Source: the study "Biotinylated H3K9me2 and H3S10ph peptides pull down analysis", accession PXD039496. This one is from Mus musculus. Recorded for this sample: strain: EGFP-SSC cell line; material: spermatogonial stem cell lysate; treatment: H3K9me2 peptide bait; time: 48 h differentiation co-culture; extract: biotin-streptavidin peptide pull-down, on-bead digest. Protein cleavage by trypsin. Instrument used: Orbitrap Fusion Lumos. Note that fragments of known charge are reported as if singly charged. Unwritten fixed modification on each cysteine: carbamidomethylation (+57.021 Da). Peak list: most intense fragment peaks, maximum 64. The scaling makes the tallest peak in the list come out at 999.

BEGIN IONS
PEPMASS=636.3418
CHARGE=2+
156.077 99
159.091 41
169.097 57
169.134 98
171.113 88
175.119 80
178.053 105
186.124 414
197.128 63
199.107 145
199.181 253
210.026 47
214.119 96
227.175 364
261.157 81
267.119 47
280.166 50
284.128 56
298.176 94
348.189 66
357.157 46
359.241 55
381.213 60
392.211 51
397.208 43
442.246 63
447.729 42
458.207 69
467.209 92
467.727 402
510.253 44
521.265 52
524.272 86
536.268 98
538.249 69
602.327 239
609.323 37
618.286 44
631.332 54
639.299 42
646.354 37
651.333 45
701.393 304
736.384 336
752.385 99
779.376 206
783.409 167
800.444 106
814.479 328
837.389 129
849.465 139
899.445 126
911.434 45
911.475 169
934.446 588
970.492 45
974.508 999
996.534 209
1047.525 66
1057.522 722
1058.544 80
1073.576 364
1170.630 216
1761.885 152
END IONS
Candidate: TPVCLVNELAR (0.99)
Chemical formula: C54H94N16O17S | Mass error: -1.0 ppm | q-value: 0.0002 | Organism: Mus musculus | Stretches of unproven order: N7-E8, L9-A10
Labelled peaks: 171.113 [a2+]; 175.119 [y1+]; 199.107 [b2+]; 280.166 [b3-H2O+]; 298.176 [b3+]; 357.157 [internal PVC]; 359.241 [y3+]; 458.207 [b4+]; 602.327 [y5+]; 701.393 [y6+]; 814.479 [y7+]; 974.508 [y8+]; 1073.576 [y9+]; 1170.630 [y10+]